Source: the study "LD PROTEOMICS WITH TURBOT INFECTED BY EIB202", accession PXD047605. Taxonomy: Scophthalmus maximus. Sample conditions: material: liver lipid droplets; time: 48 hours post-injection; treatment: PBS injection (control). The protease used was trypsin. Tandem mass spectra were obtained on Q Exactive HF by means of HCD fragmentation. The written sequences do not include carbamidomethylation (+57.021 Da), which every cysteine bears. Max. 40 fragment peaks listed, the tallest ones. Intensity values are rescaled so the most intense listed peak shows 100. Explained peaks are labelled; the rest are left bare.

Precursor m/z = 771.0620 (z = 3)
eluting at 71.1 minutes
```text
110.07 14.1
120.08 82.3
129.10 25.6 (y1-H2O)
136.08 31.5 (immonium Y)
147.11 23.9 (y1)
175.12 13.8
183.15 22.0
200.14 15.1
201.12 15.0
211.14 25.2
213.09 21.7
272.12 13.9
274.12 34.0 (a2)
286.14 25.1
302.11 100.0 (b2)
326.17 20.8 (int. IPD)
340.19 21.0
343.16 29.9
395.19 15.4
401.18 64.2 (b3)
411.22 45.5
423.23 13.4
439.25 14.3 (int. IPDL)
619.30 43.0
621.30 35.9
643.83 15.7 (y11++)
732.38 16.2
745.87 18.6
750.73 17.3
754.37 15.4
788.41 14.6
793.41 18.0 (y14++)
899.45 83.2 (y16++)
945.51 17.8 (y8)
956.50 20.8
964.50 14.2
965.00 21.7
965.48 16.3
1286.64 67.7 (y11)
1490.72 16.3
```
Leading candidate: DWVIPDLSVPEN[Deamidated]DRGPYPLK (fairly high)
Modified residues: deamidation on N12; Molecular formula: C106H159N25O33; Precursor error: +4.7 ppm; Explained intensity: 45%; Backbone bonds with an ion: 7 of 19; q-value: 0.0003